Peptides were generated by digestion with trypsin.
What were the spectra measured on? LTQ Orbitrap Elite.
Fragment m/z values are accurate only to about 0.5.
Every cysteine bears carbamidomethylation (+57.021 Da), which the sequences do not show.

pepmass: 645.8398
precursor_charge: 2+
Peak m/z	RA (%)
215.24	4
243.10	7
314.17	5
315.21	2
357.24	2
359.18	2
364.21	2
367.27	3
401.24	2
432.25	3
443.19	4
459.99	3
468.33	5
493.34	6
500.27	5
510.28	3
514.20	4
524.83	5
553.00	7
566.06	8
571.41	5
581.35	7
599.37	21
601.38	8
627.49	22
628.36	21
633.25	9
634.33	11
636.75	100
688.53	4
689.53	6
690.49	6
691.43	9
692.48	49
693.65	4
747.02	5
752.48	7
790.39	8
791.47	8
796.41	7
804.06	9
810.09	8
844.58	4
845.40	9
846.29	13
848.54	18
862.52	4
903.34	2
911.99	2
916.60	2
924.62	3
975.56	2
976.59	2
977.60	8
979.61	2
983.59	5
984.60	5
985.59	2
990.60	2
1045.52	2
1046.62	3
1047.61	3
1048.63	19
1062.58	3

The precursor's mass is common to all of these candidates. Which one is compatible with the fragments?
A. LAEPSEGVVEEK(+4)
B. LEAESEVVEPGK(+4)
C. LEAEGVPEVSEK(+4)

C, peptide LEAEGVPEVSEK(+4). Matches (b and y ions) = 3 for A, 7 for B and 13 for C.

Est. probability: 99%
Matched peaks:
parent-H2O^2: 636.75
y6: 692.48
b6: 599.37
y10: 1048.63
y8: 848.54
y9: 977.60
b6-H2O: 581.35
b2: 243.10
a6: 571.41
a10: 983.59
b3: 314.17
b5: 500.27
y10^2: 524.83
b4: 443.19
y6 M+1: 693.65
a2: 215.24
b9: 924.62
y3: 367.27